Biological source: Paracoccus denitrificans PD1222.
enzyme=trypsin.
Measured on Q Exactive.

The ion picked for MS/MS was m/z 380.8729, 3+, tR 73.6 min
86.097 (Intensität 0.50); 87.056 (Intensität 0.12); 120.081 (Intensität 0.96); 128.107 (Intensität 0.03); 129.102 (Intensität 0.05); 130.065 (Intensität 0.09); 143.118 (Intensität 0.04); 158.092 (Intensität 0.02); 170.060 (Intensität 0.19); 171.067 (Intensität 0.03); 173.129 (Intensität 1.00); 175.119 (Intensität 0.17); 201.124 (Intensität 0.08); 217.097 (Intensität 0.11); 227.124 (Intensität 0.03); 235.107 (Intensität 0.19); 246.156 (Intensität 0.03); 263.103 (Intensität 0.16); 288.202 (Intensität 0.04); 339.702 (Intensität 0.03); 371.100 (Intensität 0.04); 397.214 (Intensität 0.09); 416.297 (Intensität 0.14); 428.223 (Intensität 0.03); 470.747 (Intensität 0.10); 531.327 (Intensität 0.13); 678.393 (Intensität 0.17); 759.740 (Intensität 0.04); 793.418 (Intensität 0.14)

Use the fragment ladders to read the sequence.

The precursor's neutral mass is 1139.597 Da, given m/z 380.8729 and charge 3+.

y series, read from the C-terminus, starting from water plus a proton (19.018):
y1 175.119: +156.101 = R
y2 288.202: +113.083 = L/I
y3 416.297: +128.095 = K
y4 531.327: +115.030 = D
y5 678.393: +147.066 = F
y6 793.418: +115.025 = D
What is left from the last y ion to MH+: 347.19 = residues left unassigned

Combined: [gap 347.19]DFDKLR. These steps give only the mass of each gap. L stands for leucine or isoleucine, which have the same mass.

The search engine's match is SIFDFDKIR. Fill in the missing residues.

The gap of 347.19 is SIF, calculated 347.185.
Peptide mass: 1139.598 Da (calculated).

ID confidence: very strong, 99%
Fragment ions: 86.097 imm(L/I), 120.081 imm(F), 158.092 y1-17, 173.129 a2, 175.119 y1, 201.124 b2, 235.107 int FD-28, 263.103 int FD, 288.202 y2, 339.702 y5^2, 397.214 y6^2, 416.297 y3, 470.747 y7^2, 531.327 y4, 678.393 y5, 793.418 y6